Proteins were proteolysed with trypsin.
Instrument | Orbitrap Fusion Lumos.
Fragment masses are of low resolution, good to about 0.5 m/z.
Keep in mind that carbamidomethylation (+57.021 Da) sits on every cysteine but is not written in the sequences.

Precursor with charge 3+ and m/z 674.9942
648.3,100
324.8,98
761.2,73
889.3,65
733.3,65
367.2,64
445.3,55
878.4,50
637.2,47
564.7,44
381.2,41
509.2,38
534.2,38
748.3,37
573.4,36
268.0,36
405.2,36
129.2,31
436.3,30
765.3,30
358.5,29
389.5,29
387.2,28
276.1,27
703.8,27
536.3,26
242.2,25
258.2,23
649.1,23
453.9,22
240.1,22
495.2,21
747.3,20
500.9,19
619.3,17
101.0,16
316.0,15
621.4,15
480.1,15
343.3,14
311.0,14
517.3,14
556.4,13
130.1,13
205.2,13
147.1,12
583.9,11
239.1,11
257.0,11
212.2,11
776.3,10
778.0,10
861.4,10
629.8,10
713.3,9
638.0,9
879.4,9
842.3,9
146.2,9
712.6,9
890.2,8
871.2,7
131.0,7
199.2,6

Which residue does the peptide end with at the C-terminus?
Residue: lysine (K).

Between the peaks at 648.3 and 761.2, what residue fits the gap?
gap=112.9; residue=leucine or isoleucine (L/I); residue mass=113.1

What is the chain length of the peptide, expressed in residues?
Length: 16 residues.

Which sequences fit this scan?
[Gln->pyro-Glu]-QRHENIQQQLQTMEEK
Conf.: very strong, 99%

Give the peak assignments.
147.1 (y1); 240.1 (a2); 258.2 (y2-H2O); 268.0 (b2 or b4(2+)); 276.1 (y2); 324.8 (b5(2+)); 381.2 (b6(2+)); 387.2 (b3-H2O or y3-H2O); 405.2 (y3 or b3); 445.3 (b7(2+)); 509.2 (b8(2+)); 534.2 (b4); 536.3 (y4); 573.4 (b9(2+)); 629.8 (b10(2+)); 637.2 (y5); 638.0 (y5+i); 648.3 (b5); 747.3 (y6-H2O); 761.2 (b6); 765.3 (y6); 861.4 (y7-NH3 or a7); 878.4 (y7); 879.4 (y7+i); 889.3 (b7); 890.2 (b7+i)

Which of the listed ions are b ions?
b4, b5, b6, b7, b8, b9 and b10.